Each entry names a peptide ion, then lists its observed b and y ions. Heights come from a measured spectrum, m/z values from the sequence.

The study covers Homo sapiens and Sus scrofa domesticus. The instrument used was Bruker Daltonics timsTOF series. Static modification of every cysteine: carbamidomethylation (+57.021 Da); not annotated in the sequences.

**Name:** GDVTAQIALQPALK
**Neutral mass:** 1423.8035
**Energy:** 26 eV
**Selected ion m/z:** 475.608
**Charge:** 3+
Peak m/z,I %,assignment
740.47,100,y7
685.35,59,b7
669.43,26,y6
626.88,84,y12^2
572.27,35,b6
556.35,65,y5
428.29,79,y4
260.20,84,y2

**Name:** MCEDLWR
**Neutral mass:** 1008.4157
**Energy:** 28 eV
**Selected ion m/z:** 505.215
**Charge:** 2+
Peak m/z,I %,assignment
878.38,61,y6
835.31,58,b6
718.35,65,y5
649.23,34,b5
589.31,39,y4
536.15,49,b4
474.28,9,y3
421.12,58,b3
292.08,100,b2

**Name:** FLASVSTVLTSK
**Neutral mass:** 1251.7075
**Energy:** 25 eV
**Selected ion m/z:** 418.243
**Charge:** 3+
Peak m/z,I %,assignment
735.42,43,y7
648.39,52,y6
547.34,100,y5
448.28,39,y4
419.23,41,b4
335.19,95,y3
234.14,79,y2

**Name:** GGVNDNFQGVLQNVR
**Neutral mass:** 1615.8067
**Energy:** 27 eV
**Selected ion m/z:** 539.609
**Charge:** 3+
Peak m/z,I %,assignment
913.52,33,y8
889.38,30,b9
785.46,17,y7
704.30,35,b7
645.33,43,y11^2
629.37,57,y5
516.29,31,y4
388.23,57,y3
328.16,74,b4
315.19,100,y5^2

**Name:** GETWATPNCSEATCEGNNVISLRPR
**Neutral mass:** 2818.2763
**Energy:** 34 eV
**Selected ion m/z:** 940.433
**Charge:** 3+
Peak m/z,I %,assignment
1173.55,56,y21^2
1138.03,49,y20^2
1087.51,69,y19^2
758.39,71,y13^2
743.34,61,b7
646.28,87,b6
545.24,100,b5
474.20,50,b4

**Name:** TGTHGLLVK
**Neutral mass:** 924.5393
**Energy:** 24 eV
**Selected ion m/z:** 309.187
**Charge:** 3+
Peak m/z,I %,assignment
767.48,13,y7
567.29,75,b6
529.37,100,y5
472.35,86,y4
359.27,47,y3
246.18,61,y2

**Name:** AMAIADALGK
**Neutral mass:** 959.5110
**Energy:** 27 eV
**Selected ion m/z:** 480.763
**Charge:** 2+
Peak m/z,I %,assignment
889.48,41,y9
758.44,100,y8
687.40,34,y7
644.31,24,b7
574.32,76,y6
503.28,32,y5
388.26,22,y4
317.22,15,y3
274.12,44,b3
204.13,33,y2